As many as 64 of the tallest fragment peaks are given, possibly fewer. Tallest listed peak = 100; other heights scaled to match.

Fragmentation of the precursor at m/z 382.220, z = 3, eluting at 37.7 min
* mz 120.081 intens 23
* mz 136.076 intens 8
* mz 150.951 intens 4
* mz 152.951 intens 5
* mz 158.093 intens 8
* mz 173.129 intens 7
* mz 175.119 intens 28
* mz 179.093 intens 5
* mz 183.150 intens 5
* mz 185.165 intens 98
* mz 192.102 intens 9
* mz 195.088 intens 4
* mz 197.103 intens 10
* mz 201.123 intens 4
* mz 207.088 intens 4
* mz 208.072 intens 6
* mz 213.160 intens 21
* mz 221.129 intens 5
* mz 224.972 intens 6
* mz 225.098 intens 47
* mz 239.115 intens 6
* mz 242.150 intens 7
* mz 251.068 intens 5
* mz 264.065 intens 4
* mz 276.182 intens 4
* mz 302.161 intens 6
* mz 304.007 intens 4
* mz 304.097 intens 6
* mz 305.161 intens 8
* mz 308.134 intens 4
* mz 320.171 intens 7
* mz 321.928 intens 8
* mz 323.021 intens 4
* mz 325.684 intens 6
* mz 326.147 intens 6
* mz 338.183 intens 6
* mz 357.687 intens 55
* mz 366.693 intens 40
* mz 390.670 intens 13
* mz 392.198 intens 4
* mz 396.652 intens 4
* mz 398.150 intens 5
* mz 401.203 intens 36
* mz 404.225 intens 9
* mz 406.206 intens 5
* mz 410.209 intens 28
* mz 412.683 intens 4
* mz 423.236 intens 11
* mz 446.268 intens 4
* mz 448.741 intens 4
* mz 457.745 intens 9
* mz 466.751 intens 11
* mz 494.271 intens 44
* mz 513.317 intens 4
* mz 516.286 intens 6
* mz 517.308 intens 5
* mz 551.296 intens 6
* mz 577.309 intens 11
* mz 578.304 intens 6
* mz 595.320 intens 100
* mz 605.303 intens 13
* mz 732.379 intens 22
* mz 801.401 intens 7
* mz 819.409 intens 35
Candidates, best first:
1) IVLSHTATFR, probability 0.99
Mods: none
Molecular formula: C52H85N15O14
Calculated mass: 1143.6400 Da
Intensity explained: 79%
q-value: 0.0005
Species: Echinicola pacifica
Order not shown by the fragments: T8-F9
Ions assigned: 120.08 -> immonium F, 158.09 -> y1-NH3, 173.13 -> int LS-CO, 175.12 -> y1, 185.17 -> a2, 197.10 -> int SH-CO, 201.12 -> int LS, 207.09 -> int SH-H2O, 213.16 -> b2, 225.10 -> int SH, 239.12 -> int HT, 305.16 -> y2-NH3, 308.13 -> int SHT-H2O, 320.17 -> int LSH-H2O, 326.15 -> int SHT, 338.18 -> int LSH, 357.69 -> y6-H2O++, 366.69 -> y6++, 401.20 -> y7-H2O++, 406.21 -> y3-NH3, 410.21 -> y7++, 423.24 -> y3, 457.75 -> y8-H2O++, 466.75 -> y8++, 494.27 -> y4, 516.29 -> y9++, 577.31 -> y5-H2O, 595.32 -> y5, 732.38 -> y6, 801.40 -> y7-H2O, 819.41 -> y7

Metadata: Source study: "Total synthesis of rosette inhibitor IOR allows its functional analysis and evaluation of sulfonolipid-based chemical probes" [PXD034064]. Digestion protease: trypsin.